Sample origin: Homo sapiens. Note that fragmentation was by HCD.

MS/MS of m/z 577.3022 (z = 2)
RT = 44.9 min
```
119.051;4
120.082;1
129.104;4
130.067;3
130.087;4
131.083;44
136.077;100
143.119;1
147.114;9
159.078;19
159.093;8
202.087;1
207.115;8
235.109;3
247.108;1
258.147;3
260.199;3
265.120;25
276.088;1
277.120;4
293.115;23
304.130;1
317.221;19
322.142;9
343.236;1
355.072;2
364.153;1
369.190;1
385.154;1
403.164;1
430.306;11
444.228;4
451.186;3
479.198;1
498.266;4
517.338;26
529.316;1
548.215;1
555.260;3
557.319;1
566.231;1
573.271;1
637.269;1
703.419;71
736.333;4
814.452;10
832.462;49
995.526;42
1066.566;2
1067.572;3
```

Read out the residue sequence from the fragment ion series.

The precursor's neutral mass is 1152.590 Da, given m/z 577.3022 and charge 2+.

y series read C-terminus first; origin at water plus a proton (19.018):
y1 147.114: +128.096 = K
y2 260.199: +113.085 = L/I
y3 317.221: +57.022 = G
y4 430.306: +113.085 = L/I
y5 517.338: +87.032 = S
y6 703.419: +186.081 = W
y7 832.462: +129.043 = E
y8 995.526: +163.064 = Y
y9 1066.566: +71.040 = A
Remaining mass between the last y ion and MH+: 87.03 = S

b series | from N-terminus | start H+ (1.007):
b2 159.078: +158.071 = maybe A + S, or G + T; order not shown
b3 322.142: +163.064 = Y
b4 451.186: +129.044 = E
b5 637.269: +186.083 = W

Matched peptide: SAYEWSLGIK. Calculated mass: 1152.582 Da. The mass differences alone cannot distinguish L from I.

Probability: 0.99
Fragment assignments:
136.077 immonium Y
703.419 y6
832.462 y7
131.083 a2
995.526 y8
517.338 y5
265.120 int YE-CO
293.115 int YE
317.221 y3
159.078 b2
430.306 y4
814.452 y7-H2O
322.142 b3
147.114 y1
159.093 immonium W
207.115 int AY-CO
130.087 y1-NH3
129.104 y1-H2O
498.266 y8++
444.228 int WSLG
258.147 int SLG
1067.572 y9 M+1
260.199 y2
235.109 int AY
451.186 b4
1066.566 y9
385.154 int EWS-H2O
403.164 int EWS
479.198 int YEW
304.130 b3-H2O
637.269 b5
364.153 int AYE
566.231 int YEWS